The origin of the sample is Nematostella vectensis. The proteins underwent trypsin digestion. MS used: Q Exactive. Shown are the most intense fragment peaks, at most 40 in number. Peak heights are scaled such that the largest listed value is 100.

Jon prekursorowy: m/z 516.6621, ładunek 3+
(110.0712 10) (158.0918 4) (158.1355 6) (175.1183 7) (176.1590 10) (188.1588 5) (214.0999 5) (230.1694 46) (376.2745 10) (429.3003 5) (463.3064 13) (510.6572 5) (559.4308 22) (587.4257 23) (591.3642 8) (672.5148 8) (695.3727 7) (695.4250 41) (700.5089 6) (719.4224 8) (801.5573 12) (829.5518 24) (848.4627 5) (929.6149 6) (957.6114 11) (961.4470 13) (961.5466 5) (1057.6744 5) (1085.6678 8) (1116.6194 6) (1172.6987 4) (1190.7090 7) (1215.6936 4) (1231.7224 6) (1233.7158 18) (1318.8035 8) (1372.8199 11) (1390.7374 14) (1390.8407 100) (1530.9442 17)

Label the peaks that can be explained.
  376.2745 y1+
  463.3064 y2+
  591.3642 y3+
  719.4224 y4+
  848.4627 y5+
  961.5466 y6+
  587.4257 b1+
  700.5089 b2+
  829.5518 b3+
  957.6114 b4+
  1085.6678 b5+
  1172.6987 b6+
  559.4308 a1+
  672.5148 a2+
  801.5573 a3+
  929.6149 a4+
  1057.6744 a5+
  510.6572 p-H2O+++
  230.1694 intact tag

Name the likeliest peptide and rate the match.
[TMT6plex]-K[TMT6plex]LEQQSK[TMT6plex]
Conf.: 0.99
Next best: n/a